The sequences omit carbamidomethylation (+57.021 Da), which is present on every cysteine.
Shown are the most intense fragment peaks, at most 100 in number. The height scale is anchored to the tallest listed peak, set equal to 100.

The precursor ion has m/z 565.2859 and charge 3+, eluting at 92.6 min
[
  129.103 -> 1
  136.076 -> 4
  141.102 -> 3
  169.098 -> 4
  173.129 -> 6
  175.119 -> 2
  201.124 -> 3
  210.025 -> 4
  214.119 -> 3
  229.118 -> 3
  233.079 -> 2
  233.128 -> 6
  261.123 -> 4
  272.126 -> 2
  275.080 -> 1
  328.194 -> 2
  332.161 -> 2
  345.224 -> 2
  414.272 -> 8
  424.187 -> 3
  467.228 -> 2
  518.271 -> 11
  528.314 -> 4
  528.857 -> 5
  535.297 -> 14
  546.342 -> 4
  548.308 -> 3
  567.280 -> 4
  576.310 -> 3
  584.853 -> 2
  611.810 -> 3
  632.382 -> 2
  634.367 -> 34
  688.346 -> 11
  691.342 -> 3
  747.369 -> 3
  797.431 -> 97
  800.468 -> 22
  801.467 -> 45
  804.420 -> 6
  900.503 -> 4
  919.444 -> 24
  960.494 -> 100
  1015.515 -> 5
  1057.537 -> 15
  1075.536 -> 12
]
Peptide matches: {"SLAAEFGVDLDDRGTK": "90%"}
Modified residues: none
Molecular formula: C72H116N20O27
Monoisotopic mass: 1692.8319 Da
Precursor mass error: +2.4 ppm
Intensity explained: 16%
Bonds covered: 7 of 15
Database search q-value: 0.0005
Taxon: Chlamydomonas reinhardtii
Explained peaks:
y8: 919.444
y10-H2O: 1057.537
y10: 1075.536
y7: 804.420
a2: 173.129
b2: 201.124
y6: 691.342
y14(2+): 747.369
y5: 576.310
y11(2+): 611.810
y1-H2O: 129.103

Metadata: Species of origin: Chlamydomonas reinhardtii. Sample details: material: isolated lipid droplets; treatment: nitrogen starvation; genotype: wild type. The digest was prepared with trypsin. The instrument was Q Exactive HF.